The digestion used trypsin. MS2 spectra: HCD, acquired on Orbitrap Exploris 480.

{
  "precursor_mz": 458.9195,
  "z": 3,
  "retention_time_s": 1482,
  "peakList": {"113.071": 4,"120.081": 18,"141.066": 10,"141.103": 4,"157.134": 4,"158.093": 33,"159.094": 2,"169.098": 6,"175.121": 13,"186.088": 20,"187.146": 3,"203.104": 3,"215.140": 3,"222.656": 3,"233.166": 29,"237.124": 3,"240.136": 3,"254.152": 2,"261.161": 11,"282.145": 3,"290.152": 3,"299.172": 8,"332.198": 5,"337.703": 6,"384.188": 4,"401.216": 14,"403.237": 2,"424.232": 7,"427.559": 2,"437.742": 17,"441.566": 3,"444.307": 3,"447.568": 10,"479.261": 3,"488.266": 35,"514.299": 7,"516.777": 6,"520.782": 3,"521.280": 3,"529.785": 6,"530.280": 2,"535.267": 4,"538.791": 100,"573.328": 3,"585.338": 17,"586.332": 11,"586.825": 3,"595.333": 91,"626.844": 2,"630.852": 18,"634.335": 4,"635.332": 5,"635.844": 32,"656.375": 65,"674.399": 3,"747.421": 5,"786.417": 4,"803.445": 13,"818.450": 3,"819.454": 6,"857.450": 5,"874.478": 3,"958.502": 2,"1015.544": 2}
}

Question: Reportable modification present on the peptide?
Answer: Modifications to report: none.

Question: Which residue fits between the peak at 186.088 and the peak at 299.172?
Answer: Measured gap 113.084 versus residue mass 113.084: a match to leucine or isoleucine (L/I).

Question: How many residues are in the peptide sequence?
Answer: The peptide has 12 residues.

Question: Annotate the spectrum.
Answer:
| m/z | ion |
|---|---|
| 175.121 | y1 +R |
| 444.307 | y3 +LR |
| 222.656 | y3²⁺ |
| 674.399 | y5 +TE |
| 337.703 | y5²⁺ |
| 803.445 | y6 +E |
| 874.478 | y7 +A |
| 437.742 | y7²⁺ |
| 488.266 | y8²⁺ +T |
| 538.791 | y9²⁺ +T |
| 595.333 | y10²⁺ +L |
| 630.852 | y11²⁺ +A |
| 186.088 | b2 +NA |
| 299.172 | b3 +L |
| 786.417 | y6-NH3 |
| 857.450 | y7-NH3 |
| 958.502 | y8-NH3 |
| 479.261 | y8-H2O²⁺ |
| 529.785 | y9-H2O²⁺ |
| 530.280 | y9-NH3²⁺ |
| 586.332 | y10-H2O²⁺ |
| 586.825 | y10-NH3²⁺ |
| 282.145 | b3-NH3 |
| 158.093 | a2 |
| 187.146 | internal LT-CO |
| 203.104 | internal TT |
| 215.140 | internal LT |

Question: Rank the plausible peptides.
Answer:
- NALTTAETELRR [99%]
Probably co-isolated: LFAAIPER, 2+, precursor 458.77. Ions: b2 261.161, b3 332.198, y3 401.216, b4 403.237, y4 514.299, y5 585.338, y6 656.375